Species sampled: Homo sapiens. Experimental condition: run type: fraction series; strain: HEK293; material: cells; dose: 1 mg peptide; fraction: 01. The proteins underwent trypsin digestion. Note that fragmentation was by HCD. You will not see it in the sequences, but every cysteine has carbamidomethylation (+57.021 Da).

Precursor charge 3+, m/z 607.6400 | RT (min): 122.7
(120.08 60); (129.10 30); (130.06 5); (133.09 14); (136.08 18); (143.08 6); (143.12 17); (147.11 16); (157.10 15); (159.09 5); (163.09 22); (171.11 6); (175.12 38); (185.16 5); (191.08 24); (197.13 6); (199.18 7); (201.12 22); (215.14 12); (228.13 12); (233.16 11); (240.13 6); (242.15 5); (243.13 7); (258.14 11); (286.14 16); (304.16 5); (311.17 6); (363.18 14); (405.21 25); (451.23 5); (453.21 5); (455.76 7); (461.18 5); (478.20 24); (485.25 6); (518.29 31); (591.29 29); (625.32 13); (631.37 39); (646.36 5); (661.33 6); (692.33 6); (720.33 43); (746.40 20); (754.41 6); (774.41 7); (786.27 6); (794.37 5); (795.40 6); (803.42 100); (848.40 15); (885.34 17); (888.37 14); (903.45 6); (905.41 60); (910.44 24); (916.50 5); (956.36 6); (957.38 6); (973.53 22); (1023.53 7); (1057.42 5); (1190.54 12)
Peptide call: [Carbamyl]-RYDLEQGLGDLLTER (99%)
Chemical formula: C77H125N23O28; Error: -4.5 ppm; Matched intensity: 56%; Protein match: E3 ubiquitin-protein ligase BRE1A (RNF20, Q5VTR2); Position in protein: 110-124; Species: Homo sapiens; Neutral mass: 1819.898 Da; Order taken from the database: R1-D3
Ions assigned:
136.08 imm Y
143.12 internal-GL-CO
171.11 internal-GL
175.12 y(1)+
197.13 internal-LT-H2O
215.14 internal-LT
228.13 internal-GLG
243.13 internal-LE
286.14 internal-LGD
304.16 y(2)+
405.21 y(3)+
453.21 b(7)++
461.18 b(3)-NH3+
478.20 b(3)+
518.29 y(4)+
591.29 b(4)+
631.37 y(5)+
692.33 a(5)+
720.33 b(5)+
746.40 y(6)+
803.42 y(7)+
888.37 b(7)-NH3+
905.41 b(7)+
916.50 y(8)+
973.53 y(9)+
1190.54 b(10)+